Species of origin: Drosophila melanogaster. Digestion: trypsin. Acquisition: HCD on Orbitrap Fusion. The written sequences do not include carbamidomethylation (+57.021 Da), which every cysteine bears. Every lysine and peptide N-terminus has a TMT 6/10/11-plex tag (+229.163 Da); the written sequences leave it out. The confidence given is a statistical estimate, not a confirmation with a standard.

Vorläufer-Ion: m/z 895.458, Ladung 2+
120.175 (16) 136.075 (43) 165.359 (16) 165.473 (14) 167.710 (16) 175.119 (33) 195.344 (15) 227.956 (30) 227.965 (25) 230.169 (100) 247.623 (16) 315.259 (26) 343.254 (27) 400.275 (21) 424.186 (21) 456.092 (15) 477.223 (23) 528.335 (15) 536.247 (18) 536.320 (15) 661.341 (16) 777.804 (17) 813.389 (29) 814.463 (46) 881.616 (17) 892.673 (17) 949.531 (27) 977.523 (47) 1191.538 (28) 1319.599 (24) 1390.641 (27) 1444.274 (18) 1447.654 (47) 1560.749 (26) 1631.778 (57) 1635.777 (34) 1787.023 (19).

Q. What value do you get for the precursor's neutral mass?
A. 1788.901 Da, the result of (m/z minus 1.00728) times 2.

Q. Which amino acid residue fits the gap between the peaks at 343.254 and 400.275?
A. The spacing of 57.021 matches glycine (G), whose residue mass is 57.021.

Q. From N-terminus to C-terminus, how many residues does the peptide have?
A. Length: 15 residues.

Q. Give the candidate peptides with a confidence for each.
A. LGAGAGTGYPYYNTR
Probability correct: 99%
Other contenders: none found

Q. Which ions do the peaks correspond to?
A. Imm-Y 136.075, y1 175.119, whole tag 230.169, a1 315.259, b1 343.254, b2 400.275, YPY internal 424.186, b4 528.335, y4-NH3 536.247, y6 813.389, b8 814.463, a9 949.531, b9 977.523, y10 1191.538, y12 1319.599, y13 1390.641, y14 1447.654